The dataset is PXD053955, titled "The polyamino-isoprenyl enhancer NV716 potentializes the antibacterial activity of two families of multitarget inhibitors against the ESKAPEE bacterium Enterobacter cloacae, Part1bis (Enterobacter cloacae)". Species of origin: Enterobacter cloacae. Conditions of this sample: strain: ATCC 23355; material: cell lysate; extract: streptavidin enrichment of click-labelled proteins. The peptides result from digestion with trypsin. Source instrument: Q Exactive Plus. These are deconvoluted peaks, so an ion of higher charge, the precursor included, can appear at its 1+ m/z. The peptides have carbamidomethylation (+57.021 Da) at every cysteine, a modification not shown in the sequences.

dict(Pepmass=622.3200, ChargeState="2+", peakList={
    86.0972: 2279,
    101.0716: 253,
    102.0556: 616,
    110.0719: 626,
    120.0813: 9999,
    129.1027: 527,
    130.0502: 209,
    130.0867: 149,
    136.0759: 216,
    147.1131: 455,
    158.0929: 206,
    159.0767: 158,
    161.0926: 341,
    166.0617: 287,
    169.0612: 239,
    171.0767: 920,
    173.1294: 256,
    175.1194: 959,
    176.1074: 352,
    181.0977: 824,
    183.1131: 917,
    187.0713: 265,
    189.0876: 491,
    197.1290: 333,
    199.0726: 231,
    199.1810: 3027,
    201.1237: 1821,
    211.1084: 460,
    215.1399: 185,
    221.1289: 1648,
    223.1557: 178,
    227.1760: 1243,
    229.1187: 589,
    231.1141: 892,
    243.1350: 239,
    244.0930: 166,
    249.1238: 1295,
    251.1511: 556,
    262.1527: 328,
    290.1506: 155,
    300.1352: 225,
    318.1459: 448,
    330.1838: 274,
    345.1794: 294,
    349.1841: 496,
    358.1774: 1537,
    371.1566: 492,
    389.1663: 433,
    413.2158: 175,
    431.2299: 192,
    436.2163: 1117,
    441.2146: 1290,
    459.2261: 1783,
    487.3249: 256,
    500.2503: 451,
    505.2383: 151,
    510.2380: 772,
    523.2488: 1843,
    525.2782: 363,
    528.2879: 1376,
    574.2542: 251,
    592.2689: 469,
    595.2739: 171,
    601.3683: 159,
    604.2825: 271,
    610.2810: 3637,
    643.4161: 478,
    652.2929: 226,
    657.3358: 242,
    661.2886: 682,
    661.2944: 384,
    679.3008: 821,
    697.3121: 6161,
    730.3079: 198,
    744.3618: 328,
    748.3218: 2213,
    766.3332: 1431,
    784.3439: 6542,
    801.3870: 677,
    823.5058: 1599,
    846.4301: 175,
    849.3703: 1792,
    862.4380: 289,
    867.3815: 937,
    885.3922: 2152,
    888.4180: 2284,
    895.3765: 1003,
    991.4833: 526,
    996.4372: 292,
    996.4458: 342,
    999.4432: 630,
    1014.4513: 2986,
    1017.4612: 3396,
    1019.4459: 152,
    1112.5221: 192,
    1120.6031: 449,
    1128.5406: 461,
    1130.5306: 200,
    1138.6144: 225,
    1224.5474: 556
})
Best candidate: IIESGSEPQQR
Probability: 0.99
Competing matches: -
PTMs: none
Molecular formula: C51H86N16O20
Share of listed intensity explained: 20%
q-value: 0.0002
Observed mass: 1242.625 Da
Residues the ladder does not order: none
Assignments: 1017.4612 y9, 199.1810 a2, 888.4180 y8, 86.0972 L/I immonium, 528.2879 y4, 227.1760 b2, 175.1194 y1, 801.3870 y7, 999.4432 y9-18, 102.0556 E immonium, 371.1566 int GSEP, 744.3618 y6, 101.0716 Q immonium, 657.3358 y5, 158.0929 y1-17, 1130.5306 y10, 1112.5221 y10-18, 431.2299 y3